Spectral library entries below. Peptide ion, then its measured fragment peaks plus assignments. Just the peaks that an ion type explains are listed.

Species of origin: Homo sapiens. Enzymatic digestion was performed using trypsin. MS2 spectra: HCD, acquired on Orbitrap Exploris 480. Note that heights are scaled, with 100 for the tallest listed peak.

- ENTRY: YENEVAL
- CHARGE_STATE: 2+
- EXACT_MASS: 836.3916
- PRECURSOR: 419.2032
| mz | intensity | assignment |
| ---: | ---: | ---: |
| 536.196 | 38 | b4 |
| 508.203 | 12 | a4 |
| 407.156 | 17 | b3 |
| 373.133 | 7 | int ENE |
| 355.123 | 10 | int ENE-H2O |
| 343.159 | 10 | int NEV |
| 293.113 | 21 | b2 |
| 265.119 | 8 | a2 |
| 244.093 | 34 | int EN |
| 226.083 | 11 | int EN-H2O |
| 203.139 | 31 | y2 |
| 136.076 | 38 | Imm-Y |
| 132.102 | 100 | y1 |
P(correct): 0.98

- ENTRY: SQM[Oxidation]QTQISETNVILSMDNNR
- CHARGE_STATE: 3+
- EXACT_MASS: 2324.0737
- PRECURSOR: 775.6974
| mz | intensity | assignment |
| ---: | ---: | ---: |
| 1175.594 | 9 | y10 |
| 1061.535 | 9 | y9 |
| 962.471 | 94 | y8 |
| 849.384 | 100 | y7 |
| 816.364 | 12 | b7-NH3 |
| 736.304 | 96 | y6 |
| 720.297 | 17 | b6 |
| 702.292 | 12 | b6-H2O |
| 649.273 | 25 | y5 |
| 592.240 | 16 | b5 |
| 518.232 | 20 | y4 |
| 491.193 | 15 | b4 |
| 403.205 | 26 | y3 |
| 363.136 | 10 | b3 |
| 345.139 | 14 | int ETN |
| 327.132 | 10 | int ETN-H2O |
| 216.098 | 31 | b2 |
| 175.119 | 46 | y1 |
P(correct): 0.99

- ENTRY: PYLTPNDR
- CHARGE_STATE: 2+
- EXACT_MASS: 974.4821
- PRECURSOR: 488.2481
| mz | intensity | assignment |
| ---: | ---: | ---: |
| 878.433 | 51 | y7 |
| 715.374 | 85 | y6 |
| 698.350 | 4 | y6-NH3 |
| 697.360 | 7 | y6-H2O |
| 602.289 | 43 | y5 |
| 585.265 | 4 | y5-NH3 |
| 501.242 | 42 | y4 |
| 484.213 | 12 | y4-NH3 |
| 374.209 | 10 | b3 |
| 349.184 | 17 | y6-H2O 2+ |
| 261.124 | 49 | b2 |
| 233.128 | 100 | a2 |
| 175.119 | 52 | y1 |
| 158.093 | 6 | y1-NH3 |
| 136.076 | 32 | Imm-Y |
P(correct): 0.99

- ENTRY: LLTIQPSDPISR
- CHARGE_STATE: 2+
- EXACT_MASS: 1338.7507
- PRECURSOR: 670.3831
| mz | intensity | assignment |
| ---: | ---: | ---: |
| 1113.580 | 22 | y10 |
| 1012.539 | 13 | y9 |
| 899.459 | 27 | y8 |
| 882.436 | 16 | y8-NH3 |
| 881.441 | 7 | y8-H2O |
| 771.399 | 100 | y7 |
| 674.347 | 4 | y6 |
| 551.355 | 3 | b5-H2O |
| 472.288 | 55 | y4 |
| 441.302 | 2 | b4 |
| 441.232 | 10 | y8-H2O 2+ |
| 423.294 | 8 | b4-H2O |
| 386.205 | 2 | y7 2+ |
| 343.200 | 7 | int TIQ |
| 310.213 | 24 | b3-H2O |
| 242.150 | 11 | int IQ |
| 227.175 | 22 | b2 |
| 215.138 | 15 | int LT |
| 201.124 | 6 | int IS |
| 199.181 | 23 | a2 |
| 197.129 | 5 | int LT-H2O |
| 187.145 | 15 | int LT-CO |
| 183.112 | 8 | int IS-H2O |
| 175.119 | 3 | y1 |
P(correct): 0.99